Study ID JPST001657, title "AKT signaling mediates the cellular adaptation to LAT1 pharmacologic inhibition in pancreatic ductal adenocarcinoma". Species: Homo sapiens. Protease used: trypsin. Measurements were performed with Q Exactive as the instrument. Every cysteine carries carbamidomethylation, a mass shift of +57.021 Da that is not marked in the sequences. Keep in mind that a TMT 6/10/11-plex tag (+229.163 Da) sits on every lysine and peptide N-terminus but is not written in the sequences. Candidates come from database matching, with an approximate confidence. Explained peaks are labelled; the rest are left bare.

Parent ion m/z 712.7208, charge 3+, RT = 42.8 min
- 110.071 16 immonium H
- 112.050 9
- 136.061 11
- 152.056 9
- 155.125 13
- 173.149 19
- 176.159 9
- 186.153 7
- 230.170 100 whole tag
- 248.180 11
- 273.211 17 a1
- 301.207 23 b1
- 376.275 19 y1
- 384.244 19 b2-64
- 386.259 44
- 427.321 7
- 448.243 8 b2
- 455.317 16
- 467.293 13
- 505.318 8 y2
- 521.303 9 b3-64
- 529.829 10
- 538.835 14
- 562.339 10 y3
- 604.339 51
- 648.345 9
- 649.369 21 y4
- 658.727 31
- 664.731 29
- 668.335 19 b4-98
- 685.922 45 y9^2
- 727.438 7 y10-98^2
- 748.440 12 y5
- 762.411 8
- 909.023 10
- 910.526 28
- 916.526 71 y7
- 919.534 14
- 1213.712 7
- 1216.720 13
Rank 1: AM[Oxidation]HT[Phospho]PKPAVSGEK 99%
PTMs: oxidation on M2 and phosphorylation on T4 | Formula: C82[13C]12H158N20[15N]3O28PS | Calculated monoisotopic mass: 2135.1419 Da | Matched intensity: 51% | Bonds covered: 9 of 12 | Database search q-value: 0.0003 | From protein: Proliferation marker protein Ki-67 (MKI67, P46013) | Protein's organism: Homo sapiens | Measured neutral mass: 2135.141 Da | Order not fixed by the main ion series: H3-T4, P5-K6, P7-A8